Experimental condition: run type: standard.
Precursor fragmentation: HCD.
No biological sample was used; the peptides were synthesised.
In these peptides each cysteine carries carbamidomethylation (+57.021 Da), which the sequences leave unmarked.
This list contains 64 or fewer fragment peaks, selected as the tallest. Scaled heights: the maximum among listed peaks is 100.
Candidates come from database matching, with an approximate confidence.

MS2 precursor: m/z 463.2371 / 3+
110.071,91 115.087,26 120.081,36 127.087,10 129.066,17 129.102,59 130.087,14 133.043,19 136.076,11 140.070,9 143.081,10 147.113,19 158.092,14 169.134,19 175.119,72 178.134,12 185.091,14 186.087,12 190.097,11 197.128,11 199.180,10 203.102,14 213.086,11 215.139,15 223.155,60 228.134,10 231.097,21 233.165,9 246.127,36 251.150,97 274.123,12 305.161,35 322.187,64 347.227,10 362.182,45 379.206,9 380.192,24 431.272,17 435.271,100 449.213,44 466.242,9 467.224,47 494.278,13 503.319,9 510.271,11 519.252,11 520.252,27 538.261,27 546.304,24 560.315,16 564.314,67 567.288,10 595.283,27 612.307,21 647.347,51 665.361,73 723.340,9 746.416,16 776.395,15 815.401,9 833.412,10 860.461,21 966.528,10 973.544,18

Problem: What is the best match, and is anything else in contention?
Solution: HLESAGQTEIFR
Certainty: 99%

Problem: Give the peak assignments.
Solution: 435.27 y3 | 251.15 b2 | 110.07 immonium H | 665.36 y5 | 175.12 y1 | 564.31 y4 | 322.19 y2 | 223.16 a2 | 647.35 y5-H2O | 467.22 b4 | 362.18 b3-H2O | 449.21 b4-H2O | 120.08 immonium F | 305.16 y2-NH3 | 538.26 b5 | 520.25 b5-H2O | 595.28 b6 | 546.30 y4-H2O | 380.19 b3 | 231.10 int. TE | 129.07 int. AG | 776.40 y6-NH3 | 203.10 int. TE-CO | 158.09 y1-NH3 | 186.09 int. GQ | 213.09 int. TE-H2O | 833.41 y7-NH3 | 567.29 a6 | 723.34 b7

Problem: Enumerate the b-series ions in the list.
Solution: b2, b3, b4, b5, b6 and b7.

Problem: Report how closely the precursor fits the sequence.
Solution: Theory gives m/z 463.2370; the error is then +0.2 ppm.

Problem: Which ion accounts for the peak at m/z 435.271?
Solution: The signal at m/z 435.271 corresponds to y3, namely the last 3 residues (IFR), charge 1+.